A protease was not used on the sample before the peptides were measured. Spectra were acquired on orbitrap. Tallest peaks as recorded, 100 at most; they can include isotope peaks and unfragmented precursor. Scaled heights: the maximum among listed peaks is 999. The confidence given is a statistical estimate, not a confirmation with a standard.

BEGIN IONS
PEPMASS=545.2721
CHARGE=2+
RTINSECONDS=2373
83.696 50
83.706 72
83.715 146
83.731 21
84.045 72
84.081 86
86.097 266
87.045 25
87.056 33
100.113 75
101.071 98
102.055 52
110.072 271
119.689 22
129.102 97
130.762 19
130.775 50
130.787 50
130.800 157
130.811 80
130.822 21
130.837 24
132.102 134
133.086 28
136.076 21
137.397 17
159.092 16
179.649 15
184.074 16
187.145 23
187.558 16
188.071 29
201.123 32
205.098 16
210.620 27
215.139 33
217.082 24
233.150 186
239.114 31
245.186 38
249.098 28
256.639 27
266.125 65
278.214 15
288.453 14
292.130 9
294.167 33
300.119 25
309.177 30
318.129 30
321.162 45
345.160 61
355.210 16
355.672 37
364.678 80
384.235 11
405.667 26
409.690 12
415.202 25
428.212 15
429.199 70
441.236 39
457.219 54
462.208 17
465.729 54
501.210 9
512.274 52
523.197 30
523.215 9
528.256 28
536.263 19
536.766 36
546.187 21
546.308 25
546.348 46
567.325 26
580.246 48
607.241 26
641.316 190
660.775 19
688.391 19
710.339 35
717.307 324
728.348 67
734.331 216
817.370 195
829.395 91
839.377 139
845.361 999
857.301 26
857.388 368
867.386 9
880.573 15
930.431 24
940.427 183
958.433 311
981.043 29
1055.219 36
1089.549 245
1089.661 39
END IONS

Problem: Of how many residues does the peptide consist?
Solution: Length: 9 residues.

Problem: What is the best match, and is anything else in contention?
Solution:
1. RHFAESETL [confident]

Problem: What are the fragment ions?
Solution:
84.045,imm. E-18
86.097,imm. L/I
102.055,imm. E
110.072,imm. H
132.102,y(1)
215.139,y(2)-18
233.150,y(2)
256.639,b(4)^2+
294.167,b(2)
300.119,SET-18 internal
318.129,SET internal
321.162,b(5)^2+
355.672,b(6)-18^2+
364.678,b(6)^2+
429.199,b(7)^2+
441.236,b(3)
512.274,b(4)
536.263,precursor-18^2+
641.316,b(5)
710.339,b(6)-18
728.348,b(6)
829.395,a(7)
839.377,b(7)-18
857.388,b(7)
940.427,b(8)-18
958.433,b(8)